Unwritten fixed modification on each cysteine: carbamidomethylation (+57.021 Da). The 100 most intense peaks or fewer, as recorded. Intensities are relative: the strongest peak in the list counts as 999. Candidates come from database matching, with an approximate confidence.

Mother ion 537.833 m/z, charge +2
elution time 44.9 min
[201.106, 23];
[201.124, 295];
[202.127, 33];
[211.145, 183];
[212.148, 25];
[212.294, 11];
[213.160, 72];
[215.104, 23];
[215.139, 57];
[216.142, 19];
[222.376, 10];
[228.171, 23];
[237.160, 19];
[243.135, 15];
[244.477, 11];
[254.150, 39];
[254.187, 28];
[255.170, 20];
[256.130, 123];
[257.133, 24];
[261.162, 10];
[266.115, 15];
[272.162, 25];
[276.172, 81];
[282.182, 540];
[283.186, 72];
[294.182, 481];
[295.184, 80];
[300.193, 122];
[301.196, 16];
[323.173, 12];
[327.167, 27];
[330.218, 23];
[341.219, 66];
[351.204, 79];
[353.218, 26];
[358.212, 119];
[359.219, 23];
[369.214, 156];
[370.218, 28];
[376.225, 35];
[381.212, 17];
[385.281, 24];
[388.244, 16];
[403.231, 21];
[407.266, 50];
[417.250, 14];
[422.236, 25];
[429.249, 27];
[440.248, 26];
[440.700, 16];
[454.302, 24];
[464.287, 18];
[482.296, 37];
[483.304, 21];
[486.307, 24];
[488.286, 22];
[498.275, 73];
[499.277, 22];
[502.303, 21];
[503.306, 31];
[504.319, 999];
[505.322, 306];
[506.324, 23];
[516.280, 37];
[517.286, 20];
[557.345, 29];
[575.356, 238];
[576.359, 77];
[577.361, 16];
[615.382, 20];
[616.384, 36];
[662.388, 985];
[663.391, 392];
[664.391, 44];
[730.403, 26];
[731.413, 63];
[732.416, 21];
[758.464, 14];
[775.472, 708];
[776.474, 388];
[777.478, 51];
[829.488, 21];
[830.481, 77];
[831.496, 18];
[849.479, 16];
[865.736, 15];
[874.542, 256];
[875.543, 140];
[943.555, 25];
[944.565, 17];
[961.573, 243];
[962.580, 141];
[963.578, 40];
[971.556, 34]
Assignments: y2+ +FK (294.18), y3+ +I (407.27), y4+ +P (504.32), y5+ +A (575.36), y6+ +S (662.39), y7+ +I (775.47), y7++ (388.24), y8+ +V (874.54), y9+ +S (961.57), b2+ +LS (201.12), b3+ +V (300.19), y2-H2O+ (276.17), y4-H2O+ (486.31), y9-H2O+ (943.56), b3-H2O+ (282.18), b5-H2O+ (482.30), internal PI (211.15), internal VI (213.16), internal ISA-H2O (254.15), internal SAP (256.13), internal IF (261.16), internal ISA (272.16), internal PIF (358.21), internal ISAP (369.21), internal APIF (429.25), b2+ isotope (202.13), internal PI isotope (212.15), internal SAP isotope (257.13), b3-H2O+ isotope (283.19), y2+ isotope (295.18), b3+ isotope (301.20), internal PIF isotope (359.22), internal ISAP isotope (370.22), y4+ isotope (505.32), y4+ 2nd isotope (506.32), y5+ isotope (576.36), y5+ 2nd isotope (577.36), y6+ isotope (663.39), y6+ 2nd isotope (664.39), y7+ isotope (776.47), y7+ 2nd isotope (777.48), y8+ isotope (875.54), y9-H2O+ isotope (944.57), y9+ isotope (962.58), y9+ 2nd isotope (963.58)
Rank 1: LSVISAPIFK (prob. 0.99)
Modified residues: none | Calculated monoisotopic mass: 1073.6485 Da | Precursor neutral mass: 1073.651 Da | Stretches of unproven order: F9-K10

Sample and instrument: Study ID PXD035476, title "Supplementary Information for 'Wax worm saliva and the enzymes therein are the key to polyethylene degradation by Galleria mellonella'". Organism(s): Galleria mellonella. Experimental condition: material: saliva; time: larva; medium: beeswax. Protease for the digest: trypsin. The instrument used was Q Exactive HF.